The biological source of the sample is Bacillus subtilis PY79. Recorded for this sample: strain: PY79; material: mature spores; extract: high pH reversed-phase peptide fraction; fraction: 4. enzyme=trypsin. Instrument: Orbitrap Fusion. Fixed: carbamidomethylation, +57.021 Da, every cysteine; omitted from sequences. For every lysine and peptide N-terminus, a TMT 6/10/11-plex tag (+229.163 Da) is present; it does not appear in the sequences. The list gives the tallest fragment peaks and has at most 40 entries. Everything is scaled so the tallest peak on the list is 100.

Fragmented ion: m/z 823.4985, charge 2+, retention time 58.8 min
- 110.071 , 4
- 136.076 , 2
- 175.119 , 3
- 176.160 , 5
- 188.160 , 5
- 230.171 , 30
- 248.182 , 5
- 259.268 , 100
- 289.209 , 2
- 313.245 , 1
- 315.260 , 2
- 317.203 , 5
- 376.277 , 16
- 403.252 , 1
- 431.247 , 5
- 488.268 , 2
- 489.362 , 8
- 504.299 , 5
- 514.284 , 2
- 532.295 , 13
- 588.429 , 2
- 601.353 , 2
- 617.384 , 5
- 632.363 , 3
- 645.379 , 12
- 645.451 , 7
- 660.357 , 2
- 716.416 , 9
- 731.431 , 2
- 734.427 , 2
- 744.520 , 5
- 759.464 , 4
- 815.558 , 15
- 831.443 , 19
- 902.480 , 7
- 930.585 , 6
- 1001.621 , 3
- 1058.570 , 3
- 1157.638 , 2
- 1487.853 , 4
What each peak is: 376.277 -> y1 +K; 489.362 -> y2 +L; 588.429 -> y3 +V; 645.451 -> y4 +G; 744.520 -> y5 +V; 815.558 -> y6 +A; 930.585 -> y7 +N[+0.9840]; 1001.621 -> y8 +A; 317.203 -> b1 +S; 431.247 -> b2 +N; 532.295 -> b3 +T; 645.379 -> b4 +L; 716.416 -> b5 +A; 831.443 -> b6 +N[+0.9840]; 902.480 -> b7 +A; 1058.570 -> b9 +VG; 1157.638 -> b10 +V; 514.284 -> b3-H2O; 289.209 -> a1; 403.252 -> a2; 504.299 -> a3; 617.384 -> a4; 230.171 -> tag ion
Sequences that fit:
* SNTLAN[+0.9840]AVGVLK	99%
Chemical formula: C67[13C]8H130N16[15N]2O22
Calculated monoisotopic mass: 1644.9816 Da
Bonds covered: 11 of 11
Source protein: Methylenetetrahydrofolate--tRNA-(uracil-5-)-methyltransferase TrmFO (trmFO, P39815)
Protein positions: 59-70
Taxon: Bacillus subtilis
Neutral mass: 1644.982 Da
Order not fixed by the main ion series: none